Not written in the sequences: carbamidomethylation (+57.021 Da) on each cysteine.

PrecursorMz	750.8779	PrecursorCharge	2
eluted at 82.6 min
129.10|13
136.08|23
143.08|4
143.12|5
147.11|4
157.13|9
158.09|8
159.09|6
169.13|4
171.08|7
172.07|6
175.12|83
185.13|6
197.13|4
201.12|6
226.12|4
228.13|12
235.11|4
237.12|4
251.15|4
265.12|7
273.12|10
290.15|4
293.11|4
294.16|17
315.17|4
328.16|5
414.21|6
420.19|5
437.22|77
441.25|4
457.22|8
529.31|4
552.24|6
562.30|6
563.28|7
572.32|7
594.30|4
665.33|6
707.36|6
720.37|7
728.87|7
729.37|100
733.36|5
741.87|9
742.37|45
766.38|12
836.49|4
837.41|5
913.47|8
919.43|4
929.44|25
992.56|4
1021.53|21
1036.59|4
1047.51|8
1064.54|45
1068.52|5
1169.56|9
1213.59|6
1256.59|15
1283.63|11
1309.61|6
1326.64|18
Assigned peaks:
175.12 y1
290.15 y2
437.22 y3
552.24 y4
665.33 y5
766.38 y6
929.44 y7
228.13 b2
315.17 b3
572.32 b5
1064.54 b9
1326.64 b11
158.09 y1-NH3
273.12 y2-NH3
420.19 y3-NH3
1068.52 y8-NH3
1169.56 y9-NH3
1256.59 y10-NH3
1047.51 b9-NH3
1309.61 b11-NH3
741.87 precursor-H2O^2
742.37 precursor-NH3^2
201.12 IS internal
237.12 YT-CO internal
265.12 YT internal
136.08 Imm-Y
Best candidate: (+43.01)-AISTRYTLDFDR
Est. probability: 90%
Elemental formula: C65H101N19O22 | Calculated mass: 1499.7369 Da | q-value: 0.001 | Taxon: Homo sapiens | Measured neutral mass: 1499.741 Da | Order not shown by the fragments: A1-I2, T4-R5

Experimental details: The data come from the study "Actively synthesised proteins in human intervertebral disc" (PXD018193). The origin of the sample is Homo sapiens. The sample: material: nucleus pulposus; treatment: ex vivo explant culture with heavy arginine and lysine in hypoxia (1% oxygen); time: 7 days; medium: arginine- and lysine-free alpha-MEM with 10% dialysed FBS, Arg6 and Lys4. The protease used was trypsin. Mass spectrometer: Orbitrap Fusion Lumos. Fragmentation method: HCD.